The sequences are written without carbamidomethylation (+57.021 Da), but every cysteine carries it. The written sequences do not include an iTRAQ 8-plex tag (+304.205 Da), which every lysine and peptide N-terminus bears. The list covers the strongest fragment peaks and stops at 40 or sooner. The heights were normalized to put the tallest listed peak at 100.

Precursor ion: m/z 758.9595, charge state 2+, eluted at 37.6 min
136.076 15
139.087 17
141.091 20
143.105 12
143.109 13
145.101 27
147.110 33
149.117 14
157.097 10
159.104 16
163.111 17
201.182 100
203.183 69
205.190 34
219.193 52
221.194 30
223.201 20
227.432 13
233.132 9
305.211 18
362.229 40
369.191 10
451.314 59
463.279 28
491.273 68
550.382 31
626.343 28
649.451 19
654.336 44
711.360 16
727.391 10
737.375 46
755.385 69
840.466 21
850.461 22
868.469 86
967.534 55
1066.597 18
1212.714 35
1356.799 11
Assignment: GEYTLVVK [99%]
Mods: only the fixed ones
Elemental formula: C56[13C]14H117N15[15N]2O19
Calculated mass: 1515.9122 Da
Mass error: -5.1 ppm
Matched intensity: 54%
Backbone bonds with an ion: 7 of 7
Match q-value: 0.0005
Neutral mass: 1515.904 Da
Peak annotations: Imm-Y = 136.076; intact tag = 305.211; b1 = 362.229; y1 = 451.314; a2 = 463.279; b2 = 491.273; y2 = 550.382; a3 = 626.343; y3 = 649.451; b3 = 654.336; a4 = 727.391; b4-H2O = 737.375; b4 = 755.385; a5 = 840.466; b5-H2O = 850.461; b5 = 868.469; b6 = 967.534; b7 = 1066.597

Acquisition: Source species: Capra hircus. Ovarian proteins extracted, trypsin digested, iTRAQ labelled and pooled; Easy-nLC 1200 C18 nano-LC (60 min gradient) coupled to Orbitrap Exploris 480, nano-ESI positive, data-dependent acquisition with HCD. Conditions of this sample: strain: Anhui white goat; material: ovary; itraq mix: prepubertal and pubertal ovaries. The protease used was trypsin.